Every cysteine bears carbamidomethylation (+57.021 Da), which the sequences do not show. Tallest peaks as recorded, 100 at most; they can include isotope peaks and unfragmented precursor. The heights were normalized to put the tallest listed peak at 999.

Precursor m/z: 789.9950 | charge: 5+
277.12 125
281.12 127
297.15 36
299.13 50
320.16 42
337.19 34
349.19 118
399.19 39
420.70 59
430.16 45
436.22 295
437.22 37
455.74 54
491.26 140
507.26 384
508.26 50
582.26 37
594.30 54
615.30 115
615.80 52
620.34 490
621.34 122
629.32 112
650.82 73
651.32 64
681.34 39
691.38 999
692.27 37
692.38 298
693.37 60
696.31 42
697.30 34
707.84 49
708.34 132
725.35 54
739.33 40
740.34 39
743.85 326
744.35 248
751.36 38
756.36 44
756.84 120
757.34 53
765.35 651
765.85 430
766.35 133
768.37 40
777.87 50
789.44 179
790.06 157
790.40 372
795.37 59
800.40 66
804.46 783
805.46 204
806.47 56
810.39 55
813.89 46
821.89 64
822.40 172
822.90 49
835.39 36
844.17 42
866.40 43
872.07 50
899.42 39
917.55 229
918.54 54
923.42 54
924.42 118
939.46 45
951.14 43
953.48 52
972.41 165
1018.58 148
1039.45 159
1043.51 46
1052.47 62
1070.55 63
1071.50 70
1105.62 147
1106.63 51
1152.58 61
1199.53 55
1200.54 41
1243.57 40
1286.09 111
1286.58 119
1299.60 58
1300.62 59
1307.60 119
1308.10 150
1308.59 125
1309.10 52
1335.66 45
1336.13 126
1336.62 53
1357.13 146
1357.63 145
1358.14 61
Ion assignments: 277.12 -> int FE; 337.19 -> y7-H2O++; 349.19 -> y3; 420.70 -> b7++; 430.16 -> int EAND; 436.22 -> y4; 437.22 -> y4 iso1; 491.26 -> b4; 507.26 -> y5; 508.26 -> y5 iso1; 615.30 -> b10++; 615.80 -> b10++ iso1; 620.34 -> y6; 621.34 -> y6 iso1; 650.82 -> b11++; 651.32 -> b11++ iso1; 691.38 -> y7; 692.38 -> y7 iso1; 707.84 -> b12++; 708.34 -> b6-NH3; 739.33 -> int PHDIFE; 756.36 -> b13-H2O++; 756.84 -> b13-NH3++; 757.34 -> b13-NH3++ iso1; 765.35 -> b13++; 765.85 -> b13++ iso1; 766.35 -> b13++ iso2; 804.46 -> y8; 805.46 -> y8 iso1; 821.89 -> b14++; 822.40 -> b7-H2O; 872.07 -> b22+++; 917.55 -> y9; 953.48 -> b8; 1018.58 -> y10; 1070.55 -> y20-NH3++; 1105.62 -> y11; 1106.63 -> y11 iso1; 1152.58 -> y21++; 1243.57 -> b21++; 1300.62 -> b11; 1307.60 -> b22++; 1308.10 -> b22++ iso1; 1308.59 -> b22++ iso2; 1309.10 -> b22++ iso3; 1357.13 -> b23++; 1357.63 -> b23++ iso1; 1358.14 -> b23++ iso2
Best candidate: (carb)-YGVKPHDIFEANDLFENTNHTQVQSTLLALASMAK - very strong, 99%
Formula: C174H269N47O56S
Calculated monoisotopic mass: 3944.9367 Da
Explained intensity: 66%
Backbone bonds with an ion: 20 of 34
From protein: Calponin-1 (CNN1, P51911)
Location: 98-132
Residues whose order the peaks leave open: Y1-K4, P5-D7, F9-E10, F15-T21, M33-K35

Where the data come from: Species of origin: Homo sapiens. Experimental condition: material: saphenous vein tissue; clinical group: normal saphenous vein; extract: 0.5 M NaCl extract. Proteolytic enzyme: trypsin. Frag. method: HCD.